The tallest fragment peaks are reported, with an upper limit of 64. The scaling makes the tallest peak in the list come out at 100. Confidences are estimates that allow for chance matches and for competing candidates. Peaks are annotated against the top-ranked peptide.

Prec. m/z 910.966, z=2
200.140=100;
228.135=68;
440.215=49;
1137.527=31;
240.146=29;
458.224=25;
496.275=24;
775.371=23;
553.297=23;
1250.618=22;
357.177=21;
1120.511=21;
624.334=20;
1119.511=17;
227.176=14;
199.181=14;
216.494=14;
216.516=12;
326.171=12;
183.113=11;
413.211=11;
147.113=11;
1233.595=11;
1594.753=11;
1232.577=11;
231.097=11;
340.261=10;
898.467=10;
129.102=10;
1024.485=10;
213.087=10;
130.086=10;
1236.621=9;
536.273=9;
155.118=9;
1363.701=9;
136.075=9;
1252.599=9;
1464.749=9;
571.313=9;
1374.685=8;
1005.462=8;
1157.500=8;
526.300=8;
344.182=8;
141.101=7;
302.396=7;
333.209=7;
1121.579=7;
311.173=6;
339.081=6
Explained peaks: y1 +K at 147.11, y11 at 1250.62, y12 +L at 1363.70, y13 +T at 1464.75, b2 +VQ at 228.14, b3 +E at 357.18, b4 +T at 458.22, b5 +L at 571.31, y1-H2O at 129.10, y1-NH3 at 130.09, y11-NH3 at 1233.60, b4-H2O at 440.22, b5-H2O at 553.30, a2 at 200.14, internal-ET-H2O at 213.09, internal-ET at 231.10, internal-ETL-H2O at 326.17, internal-ETL at 344.18, imm Y at 136.08
Top hit: VQETLPVTYK[Carboxymethyl]PTSDGK - 0.35

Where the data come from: Sample species: Homo sapiens. Recorded for this sample: material: wound fluid; clinical group: fingertip amputation wound; treatment: silicone finger cap. Cleavage enzyme: trypsin. Source instrument: Q Exactive HF.